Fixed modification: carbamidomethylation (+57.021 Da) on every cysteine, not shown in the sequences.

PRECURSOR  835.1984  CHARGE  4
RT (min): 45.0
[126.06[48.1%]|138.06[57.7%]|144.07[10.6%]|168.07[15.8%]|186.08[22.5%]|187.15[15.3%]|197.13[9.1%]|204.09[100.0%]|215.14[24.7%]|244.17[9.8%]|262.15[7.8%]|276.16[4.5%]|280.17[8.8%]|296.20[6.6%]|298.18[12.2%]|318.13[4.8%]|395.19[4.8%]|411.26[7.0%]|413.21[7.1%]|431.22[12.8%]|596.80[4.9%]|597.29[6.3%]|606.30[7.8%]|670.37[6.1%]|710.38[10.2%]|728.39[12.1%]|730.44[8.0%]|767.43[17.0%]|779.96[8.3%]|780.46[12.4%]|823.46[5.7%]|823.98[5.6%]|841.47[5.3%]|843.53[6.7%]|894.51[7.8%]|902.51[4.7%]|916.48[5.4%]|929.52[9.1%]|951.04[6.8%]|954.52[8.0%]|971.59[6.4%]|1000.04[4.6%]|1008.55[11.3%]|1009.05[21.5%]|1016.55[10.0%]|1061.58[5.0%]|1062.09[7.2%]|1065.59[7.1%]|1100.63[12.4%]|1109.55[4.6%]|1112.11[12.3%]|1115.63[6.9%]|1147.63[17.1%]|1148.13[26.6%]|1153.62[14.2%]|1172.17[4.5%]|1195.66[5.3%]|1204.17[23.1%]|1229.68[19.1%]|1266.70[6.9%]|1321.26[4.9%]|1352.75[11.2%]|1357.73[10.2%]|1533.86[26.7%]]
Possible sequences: not identified
Precursor neutral mass: 3336.764 Da

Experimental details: Origin (species): Homo sapiens. Experimental condition: strain: HEK293T; material: cells, anti-FLAG immunoprecipitate (SETD5 gel band); genotype: Flag-SETD5 and OGT overexpression; treatment: Thiamet-G (OGA inhibitor); extract: anti-FLAG immunoprecipitation, in-gel tryptic digest. The protease here was trypsin. Tandem mass spectra were obtained on Orbitrap Fusion Lumos by means of HCD fragmentation.